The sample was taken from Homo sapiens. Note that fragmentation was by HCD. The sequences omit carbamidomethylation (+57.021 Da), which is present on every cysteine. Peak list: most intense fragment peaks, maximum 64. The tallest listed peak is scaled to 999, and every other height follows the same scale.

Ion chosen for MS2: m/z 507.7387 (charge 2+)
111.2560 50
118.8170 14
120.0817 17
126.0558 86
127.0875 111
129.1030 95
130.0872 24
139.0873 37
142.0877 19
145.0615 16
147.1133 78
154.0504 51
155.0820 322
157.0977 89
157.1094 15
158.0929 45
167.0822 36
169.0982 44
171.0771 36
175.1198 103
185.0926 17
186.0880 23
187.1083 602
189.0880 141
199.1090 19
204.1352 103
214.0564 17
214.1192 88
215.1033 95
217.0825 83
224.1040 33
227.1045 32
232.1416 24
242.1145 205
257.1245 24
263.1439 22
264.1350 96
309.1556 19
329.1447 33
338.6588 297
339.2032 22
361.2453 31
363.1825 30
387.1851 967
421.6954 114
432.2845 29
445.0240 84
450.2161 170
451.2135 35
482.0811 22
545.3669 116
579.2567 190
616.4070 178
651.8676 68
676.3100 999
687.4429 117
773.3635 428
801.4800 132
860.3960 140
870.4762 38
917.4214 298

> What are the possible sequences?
{"PGSPPESMGR": "99%"}

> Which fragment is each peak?
127.0875 a2 | 145.0615 int. GS | 155.0820 b2 | 157.0977 int. SP-CO | 157.1094 y1-H2O | 158.0929 y1-NH3 | 167.0822 int. SP-H2O | 175.1198 y1 | 185.0926 int. SP | 189.0880 int. ES-CO | 199.1090 int. PE-CO | 214.1192 a3 | 217.0825 int. ES | 224.1040 b3-H2O | 227.1045 int. PE | 232.1416 y2 | 242.1145 b3 | 338.6588 y6²⁺ | 363.1825 y3 | 387.1851 y7²⁺ | 421.6954 y8-H2O²⁺ | 450.2161 y4 | 579.2567 y5 | 676.3100 y6 | 773.3635 y7 | 860.3960 y8 | 917.4214 y9

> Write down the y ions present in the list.
y1, y2, y3, y4, y5, y6, y7, y8 and y9.